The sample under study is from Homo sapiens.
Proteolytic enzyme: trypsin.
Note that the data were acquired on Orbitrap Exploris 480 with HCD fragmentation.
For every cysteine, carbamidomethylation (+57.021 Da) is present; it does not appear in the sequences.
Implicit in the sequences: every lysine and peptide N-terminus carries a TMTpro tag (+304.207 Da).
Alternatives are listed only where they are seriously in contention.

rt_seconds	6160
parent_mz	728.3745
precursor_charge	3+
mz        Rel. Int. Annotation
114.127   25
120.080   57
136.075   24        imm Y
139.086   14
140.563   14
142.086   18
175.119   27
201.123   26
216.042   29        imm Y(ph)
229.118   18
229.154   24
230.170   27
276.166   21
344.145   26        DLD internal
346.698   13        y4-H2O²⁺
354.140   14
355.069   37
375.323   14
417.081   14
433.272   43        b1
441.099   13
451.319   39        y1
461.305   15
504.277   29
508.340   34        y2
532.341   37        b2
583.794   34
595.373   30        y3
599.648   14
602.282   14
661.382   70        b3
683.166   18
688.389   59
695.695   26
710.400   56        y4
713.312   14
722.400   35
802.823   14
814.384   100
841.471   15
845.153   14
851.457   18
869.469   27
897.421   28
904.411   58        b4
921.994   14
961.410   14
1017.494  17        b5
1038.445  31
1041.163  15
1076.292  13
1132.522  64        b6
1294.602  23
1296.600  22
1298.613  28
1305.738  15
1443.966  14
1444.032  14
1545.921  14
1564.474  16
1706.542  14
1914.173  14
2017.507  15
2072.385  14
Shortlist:
1. QVEY(ph)LDLDLDSGK	99%
Mods: phosphorylation on Y4
Precursor mass error: -1.8 ppm
Intensity explained: 32%
Bond coverage: 10 of 12
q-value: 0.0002
Protein's organism: Homo sapiens
Neutral mass: 2182.102 Da
Stretches of unproven order: L7-L9